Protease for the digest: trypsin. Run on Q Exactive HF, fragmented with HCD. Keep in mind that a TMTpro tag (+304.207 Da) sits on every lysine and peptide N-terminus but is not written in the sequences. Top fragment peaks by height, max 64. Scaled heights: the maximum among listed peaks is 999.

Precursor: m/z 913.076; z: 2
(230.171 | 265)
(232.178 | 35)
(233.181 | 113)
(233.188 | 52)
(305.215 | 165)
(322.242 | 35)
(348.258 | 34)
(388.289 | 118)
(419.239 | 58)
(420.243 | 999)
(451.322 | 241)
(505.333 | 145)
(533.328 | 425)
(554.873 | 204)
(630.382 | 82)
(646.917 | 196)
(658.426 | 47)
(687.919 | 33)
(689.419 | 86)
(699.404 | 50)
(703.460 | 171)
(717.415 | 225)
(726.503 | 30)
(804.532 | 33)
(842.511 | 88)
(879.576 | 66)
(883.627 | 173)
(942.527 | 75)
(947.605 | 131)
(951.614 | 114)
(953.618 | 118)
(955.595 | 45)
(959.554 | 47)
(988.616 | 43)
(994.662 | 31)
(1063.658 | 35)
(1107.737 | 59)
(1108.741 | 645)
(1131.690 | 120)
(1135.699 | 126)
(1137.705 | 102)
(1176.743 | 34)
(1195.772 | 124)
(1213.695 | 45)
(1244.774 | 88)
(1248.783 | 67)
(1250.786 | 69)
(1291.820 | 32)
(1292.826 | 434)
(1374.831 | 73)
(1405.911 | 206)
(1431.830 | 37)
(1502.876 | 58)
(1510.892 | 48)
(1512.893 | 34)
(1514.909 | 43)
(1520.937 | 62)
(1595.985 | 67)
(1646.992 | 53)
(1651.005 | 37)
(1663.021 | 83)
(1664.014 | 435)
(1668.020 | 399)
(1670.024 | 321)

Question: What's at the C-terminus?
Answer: Lysine, symbol K.

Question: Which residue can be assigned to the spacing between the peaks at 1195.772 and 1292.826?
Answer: Gap 97.054: proline (P), residue mass 97.053.

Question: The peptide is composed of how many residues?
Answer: It contains 8 residues.

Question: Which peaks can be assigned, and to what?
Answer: y(1) = 451.322; y(2) = 883.627; y(4) = 1108.741; y(4)(2+) = 554.873; y(5) = 1195.772; y(6) = 1292.826; y(6)(2+) = 646.917; y(7) = 1405.911; y(7)(2+) = 703.460; b(1) = 420.243; b(2) = 533.328; b(3) = 630.382; b(4) = 717.415; b(6) = 942.527; b(7) = 1374.831; b(7)(2+) = 687.919; y(3)-17 = 994.662; b(4)-18 = 699.404; a(2) = 505.333; a(4) = 689.419; PQK internal = 658.426; PSPQK internal = 842.511; tag ion = 305.215

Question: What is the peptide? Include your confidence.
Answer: DLPSPQKK (0.99)

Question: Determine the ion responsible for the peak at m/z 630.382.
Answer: Peak m/z 630.382 -> b(3): the first 3 residues (DLP), charge 1+.

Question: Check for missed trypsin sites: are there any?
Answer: The enzyme failed to cut after K7, giving a count of 1.

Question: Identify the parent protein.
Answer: Immunoglobulin heavy constant mu (Ighm, P01872), residues 310 to 317.